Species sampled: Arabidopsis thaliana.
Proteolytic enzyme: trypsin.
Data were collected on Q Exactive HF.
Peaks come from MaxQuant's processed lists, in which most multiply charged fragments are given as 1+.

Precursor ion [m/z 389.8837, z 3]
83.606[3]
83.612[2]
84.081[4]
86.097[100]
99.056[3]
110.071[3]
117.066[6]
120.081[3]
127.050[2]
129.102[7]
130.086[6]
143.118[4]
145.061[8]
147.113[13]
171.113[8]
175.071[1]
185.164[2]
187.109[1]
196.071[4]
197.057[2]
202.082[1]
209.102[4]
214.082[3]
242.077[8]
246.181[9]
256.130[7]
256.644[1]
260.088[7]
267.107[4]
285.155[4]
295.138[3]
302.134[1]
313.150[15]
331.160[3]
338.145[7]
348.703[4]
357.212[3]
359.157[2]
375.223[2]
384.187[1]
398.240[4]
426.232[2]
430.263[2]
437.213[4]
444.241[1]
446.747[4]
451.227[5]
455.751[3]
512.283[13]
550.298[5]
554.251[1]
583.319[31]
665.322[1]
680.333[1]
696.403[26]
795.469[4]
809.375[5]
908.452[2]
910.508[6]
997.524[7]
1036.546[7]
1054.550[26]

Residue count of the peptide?
Its length is 11 residues.

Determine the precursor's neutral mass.
1166.629 Da, the result of (m/z minus 1.00728) times 3.

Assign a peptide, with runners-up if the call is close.
IGSS[Formyl]VIAHEVK (very likely, 85%)

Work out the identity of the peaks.
y1: 147.113
y2: 246.181
y3: 375.223
y4: 512.283
y4 2+: 256.644
y5: 583.319
y6: 696.403
y6 2+: 348.703
y7: 795.469
y7 2+: 398.240
y8: 910.508
y8 2+: 455.751
y9: 997.524
y10: 1054.550
b2: 171.113
y1-H2O: 129.102
y1-NH3: 130.086
y3-H2O: 357.212
y8-H2O 2+: 446.747
y10-H2O: 1036.546
a2: 143.118
int(GS-CO): 117.066
int(GS-H2O): 127.050
int(GS): 145.061
int(AH): 209.102
int(GSS[Formyl]-H2O): 242.077
int(GSS[Formyl]): 260.088
int(HE): 267.107
int(SS[Formyl]V): 302.134
int(AHE): 338.145
int(GSS[Formyl]V): 359.157
int(AHEV): 437.213
int(IAHE): 451.227
imm K-NH3: 84.081
imm L/I: 86.097
imm H: 110.071

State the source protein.
Acetyl-CoA carboxylase 1 (ACC1, Q38970), residues 1679 to 1689 (other genes whose proteins hold it: 8).